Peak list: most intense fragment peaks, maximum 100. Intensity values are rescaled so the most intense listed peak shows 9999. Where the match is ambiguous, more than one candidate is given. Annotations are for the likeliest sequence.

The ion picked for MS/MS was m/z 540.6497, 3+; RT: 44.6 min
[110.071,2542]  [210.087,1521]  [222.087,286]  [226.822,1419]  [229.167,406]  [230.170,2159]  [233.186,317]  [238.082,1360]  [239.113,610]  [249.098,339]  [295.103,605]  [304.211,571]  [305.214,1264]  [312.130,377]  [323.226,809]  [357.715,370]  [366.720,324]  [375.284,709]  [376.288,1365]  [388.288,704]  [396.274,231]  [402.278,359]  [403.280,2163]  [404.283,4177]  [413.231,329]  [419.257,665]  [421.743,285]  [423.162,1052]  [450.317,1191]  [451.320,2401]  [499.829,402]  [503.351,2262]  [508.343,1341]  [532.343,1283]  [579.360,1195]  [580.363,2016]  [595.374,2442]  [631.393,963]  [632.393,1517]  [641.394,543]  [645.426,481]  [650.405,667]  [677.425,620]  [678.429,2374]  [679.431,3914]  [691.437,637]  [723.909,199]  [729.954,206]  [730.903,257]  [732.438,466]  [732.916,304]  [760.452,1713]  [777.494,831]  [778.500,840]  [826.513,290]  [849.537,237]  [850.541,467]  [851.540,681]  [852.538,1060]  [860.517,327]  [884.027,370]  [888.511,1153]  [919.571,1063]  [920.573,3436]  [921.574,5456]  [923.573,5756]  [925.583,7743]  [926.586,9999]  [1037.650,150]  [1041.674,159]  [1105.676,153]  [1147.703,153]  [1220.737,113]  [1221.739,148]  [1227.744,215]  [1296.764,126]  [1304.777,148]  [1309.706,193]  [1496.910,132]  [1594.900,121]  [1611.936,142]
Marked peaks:
110.071  imm. H
305.214  cleaved tag
357.715  y4-H2O(2+)
366.720  y4(2+)
419.257  b1
421.743  y5-H2O(2+)
451.320  y1
508.343  y2
532.343  b2
595.374  y3
645.426  b3
732.438  y4
760.452  b4
860.517  a5
888.511  b5
Proposed sequence: [TMTpro]-NLIDQHSGK[TMTpro], 99%
Modifications: a TMTpro tag on the N-terminus and a TMTpro tag on K9
Mass error: -0.9 ppm
Cleavages seen: 8 of 8
Observed mass: 1618.927 Da

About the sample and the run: Proteolytic enzyme: trypsin. What were the spectra measured on? Orbitrap Fusion Lumos.